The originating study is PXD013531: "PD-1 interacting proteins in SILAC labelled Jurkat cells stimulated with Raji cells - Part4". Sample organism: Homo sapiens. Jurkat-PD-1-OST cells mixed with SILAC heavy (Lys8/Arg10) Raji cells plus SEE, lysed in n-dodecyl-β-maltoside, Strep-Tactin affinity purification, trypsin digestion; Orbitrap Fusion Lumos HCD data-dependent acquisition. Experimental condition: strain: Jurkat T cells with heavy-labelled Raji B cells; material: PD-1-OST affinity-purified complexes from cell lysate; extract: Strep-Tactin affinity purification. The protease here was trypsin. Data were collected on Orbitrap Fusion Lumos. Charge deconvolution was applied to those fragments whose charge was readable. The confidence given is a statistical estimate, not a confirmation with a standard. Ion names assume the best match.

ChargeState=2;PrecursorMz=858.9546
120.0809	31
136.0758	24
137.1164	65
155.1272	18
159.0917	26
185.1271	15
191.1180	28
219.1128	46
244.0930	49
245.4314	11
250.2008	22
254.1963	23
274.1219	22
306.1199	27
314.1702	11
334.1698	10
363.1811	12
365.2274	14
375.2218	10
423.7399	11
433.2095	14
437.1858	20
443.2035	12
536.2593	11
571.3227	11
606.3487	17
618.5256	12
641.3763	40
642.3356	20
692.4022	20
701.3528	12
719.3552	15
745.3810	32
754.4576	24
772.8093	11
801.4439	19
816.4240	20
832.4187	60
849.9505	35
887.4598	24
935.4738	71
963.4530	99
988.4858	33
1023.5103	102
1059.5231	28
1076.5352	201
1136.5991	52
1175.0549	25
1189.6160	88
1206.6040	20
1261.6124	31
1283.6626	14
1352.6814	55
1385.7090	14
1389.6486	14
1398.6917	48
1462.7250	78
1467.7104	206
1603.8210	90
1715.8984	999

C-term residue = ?
It is arginine (R).

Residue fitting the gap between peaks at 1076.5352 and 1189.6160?
Gap 113.0808: leucine or isoleucine (L/I), residue mass 113.0841.

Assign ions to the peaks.
185.1271  y1 +R(+10)
832.4187  y6
963.4530  y7 +M
1076.5352  y8 +L
1189.6160  y9 +L
1352.6814  y10 +Y
1467.7104  y11 +D
1603.8210  y12 +K(+8)
250.2008  b2 +IK(+8)
365.2274  b3 +D
641.3763  b5 +YL
754.4576  b6 +L
701.3528  b11-H2O^2
849.9505  p-H2O^2
120.0809  imm(F)
136.0758  imm(Y)

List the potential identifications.
IK(+8)DYLLMEEEFIR(+10) - 99%